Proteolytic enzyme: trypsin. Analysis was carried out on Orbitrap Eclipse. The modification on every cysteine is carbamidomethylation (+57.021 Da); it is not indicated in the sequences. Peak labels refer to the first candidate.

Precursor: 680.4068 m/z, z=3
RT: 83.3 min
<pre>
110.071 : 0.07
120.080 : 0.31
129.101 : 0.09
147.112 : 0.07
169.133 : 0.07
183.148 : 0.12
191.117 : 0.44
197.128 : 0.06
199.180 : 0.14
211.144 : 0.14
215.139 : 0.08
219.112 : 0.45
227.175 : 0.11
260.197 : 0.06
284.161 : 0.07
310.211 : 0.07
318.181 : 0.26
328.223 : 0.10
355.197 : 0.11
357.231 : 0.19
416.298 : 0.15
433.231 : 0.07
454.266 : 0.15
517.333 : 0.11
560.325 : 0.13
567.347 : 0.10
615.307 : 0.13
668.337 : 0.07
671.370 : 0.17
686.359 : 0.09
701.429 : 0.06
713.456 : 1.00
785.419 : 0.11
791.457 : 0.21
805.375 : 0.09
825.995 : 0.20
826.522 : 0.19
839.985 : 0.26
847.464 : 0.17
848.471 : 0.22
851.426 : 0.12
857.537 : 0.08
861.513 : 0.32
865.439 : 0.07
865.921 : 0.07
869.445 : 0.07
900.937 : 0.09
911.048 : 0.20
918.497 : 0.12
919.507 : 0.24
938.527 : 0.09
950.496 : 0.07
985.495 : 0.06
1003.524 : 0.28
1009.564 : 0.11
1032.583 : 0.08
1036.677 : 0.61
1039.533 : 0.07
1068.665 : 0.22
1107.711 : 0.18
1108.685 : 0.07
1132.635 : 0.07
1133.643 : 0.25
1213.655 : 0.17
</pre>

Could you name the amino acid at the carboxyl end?
That is lysine (K).

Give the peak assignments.
* 147.112 = y1
* 260.197 = y2
* 517.333 = y5
* 713.456 = y7
* 357.231 = y7²⁺
* 1036.677 = y10
* 1107.711 = y11
* 825.995 = y17²⁺
* 861.513 = y18²⁺
* 911.048 = y19²⁺
* 219.112 = b2
* 318.181 = b3
* 1003.524 = b11
* 1213.655 = b13
* 129.101 = y1-H2O
* 938.527 = b20-NH3²⁺
* 191.117 = a2
* 169.133 = PV-CO internal
* 183.148 = PI-CO internal
* 197.128 = PV internal
* 199.180 = II-CO internal
* 211.144 = PI internal
* 227.175 = II internal
* 284.161 = PVS internal
* 310.211 = IPV internal
* 355.197 = PVSA internal
* 454.266 = PVSAV internal
* 567.347 = PVSAVL internal
* 120.080 = imm. F

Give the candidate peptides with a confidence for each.
AFVAGTAADKAPIIPVSAVLK
Confidence in the match: probable, 90%
Could also be: none in contention